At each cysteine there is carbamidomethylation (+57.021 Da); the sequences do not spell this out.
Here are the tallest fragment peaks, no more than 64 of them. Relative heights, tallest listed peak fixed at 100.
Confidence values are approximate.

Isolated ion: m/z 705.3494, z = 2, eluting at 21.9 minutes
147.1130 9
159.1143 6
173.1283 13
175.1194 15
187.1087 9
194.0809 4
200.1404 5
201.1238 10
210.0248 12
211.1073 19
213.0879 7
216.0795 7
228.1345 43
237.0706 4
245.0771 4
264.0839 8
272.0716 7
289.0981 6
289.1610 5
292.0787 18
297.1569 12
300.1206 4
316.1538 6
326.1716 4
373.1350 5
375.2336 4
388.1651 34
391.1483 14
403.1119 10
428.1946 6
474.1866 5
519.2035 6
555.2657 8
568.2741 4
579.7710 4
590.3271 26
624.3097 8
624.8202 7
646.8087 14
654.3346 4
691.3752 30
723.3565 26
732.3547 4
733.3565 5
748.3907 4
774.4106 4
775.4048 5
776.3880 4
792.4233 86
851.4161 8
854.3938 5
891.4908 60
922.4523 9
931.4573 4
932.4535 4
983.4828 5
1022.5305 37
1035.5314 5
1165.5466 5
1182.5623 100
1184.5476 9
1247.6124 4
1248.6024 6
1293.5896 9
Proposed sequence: VQCMVTTGGTSLR
Estimated confidence: 0.99
Mods: only the fixed ones
Monoisotopic mass: 1408.6803 Da
Bonds covered: 8 of 12
Order taken from the database: V1-Q2, G8-T10, S11-L12
Fragment matches: int(VT-CO) 173.1283, y1 175.1194, a2 200.1404, int(VT) 201.1238, b2-NH3 211.1073, b2 228.1345, int(CM-CO) 264.0839, int(QC) 289.0981, int(CM) 292.0787, y3 375.2336, b3 388.1651, int(CMV) 391.1483, b4 519.2035, y6 590.3271, y12-H2O²⁺ 646.8087, y7 691.3752, y8-H2O 774.4106, y8 792.4233, y9 891.4908, y10 1022.5305, y11 1182.5623, y12-NH3 1293.5896

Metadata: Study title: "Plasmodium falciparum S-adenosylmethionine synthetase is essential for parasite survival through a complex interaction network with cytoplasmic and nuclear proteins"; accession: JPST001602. Sample conditions: organism: Plasmodium falciparum; strain: NF54; extract: streptavidin pull-down of biotinylated proteins; method: nanoLC-MS/MS Orbitrap Exploris 480 DDA positive mode. Proteolytic enzyme: trypsin. Tandem mass spectra were obtained by HCD.